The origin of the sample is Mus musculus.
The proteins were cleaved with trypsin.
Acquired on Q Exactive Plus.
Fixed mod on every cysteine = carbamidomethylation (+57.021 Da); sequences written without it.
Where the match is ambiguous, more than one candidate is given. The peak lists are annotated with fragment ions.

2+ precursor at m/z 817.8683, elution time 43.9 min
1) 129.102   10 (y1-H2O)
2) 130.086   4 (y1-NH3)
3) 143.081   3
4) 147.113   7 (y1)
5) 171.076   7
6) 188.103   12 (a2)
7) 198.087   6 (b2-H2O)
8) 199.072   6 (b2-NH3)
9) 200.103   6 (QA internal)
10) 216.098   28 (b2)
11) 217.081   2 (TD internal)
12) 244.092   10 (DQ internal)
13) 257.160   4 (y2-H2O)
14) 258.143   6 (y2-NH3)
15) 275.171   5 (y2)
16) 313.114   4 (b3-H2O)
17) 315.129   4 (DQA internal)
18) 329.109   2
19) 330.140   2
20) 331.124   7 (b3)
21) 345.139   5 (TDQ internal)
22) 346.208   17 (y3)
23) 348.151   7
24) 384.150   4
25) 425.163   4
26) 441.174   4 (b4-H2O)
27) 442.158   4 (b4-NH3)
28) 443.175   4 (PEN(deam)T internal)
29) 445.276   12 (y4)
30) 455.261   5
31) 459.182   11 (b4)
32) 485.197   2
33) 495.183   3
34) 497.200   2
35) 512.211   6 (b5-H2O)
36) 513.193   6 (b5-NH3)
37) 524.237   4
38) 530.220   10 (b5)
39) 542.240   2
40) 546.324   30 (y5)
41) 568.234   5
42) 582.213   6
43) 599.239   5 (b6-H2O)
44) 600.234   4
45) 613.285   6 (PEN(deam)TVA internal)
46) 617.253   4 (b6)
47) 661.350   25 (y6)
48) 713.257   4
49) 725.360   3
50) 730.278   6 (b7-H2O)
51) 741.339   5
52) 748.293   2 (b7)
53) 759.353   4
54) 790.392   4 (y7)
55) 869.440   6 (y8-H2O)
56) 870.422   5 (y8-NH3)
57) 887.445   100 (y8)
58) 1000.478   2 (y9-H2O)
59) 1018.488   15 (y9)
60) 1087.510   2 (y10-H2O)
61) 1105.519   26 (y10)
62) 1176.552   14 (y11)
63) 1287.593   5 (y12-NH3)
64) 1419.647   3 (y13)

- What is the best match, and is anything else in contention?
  {"NTDQASMPEN(deam)TVAQK": 0.99}

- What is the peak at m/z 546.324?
  The signal at m/z 546.324 is annotated y5: the last 5 residues (TVAQK), charge 1+.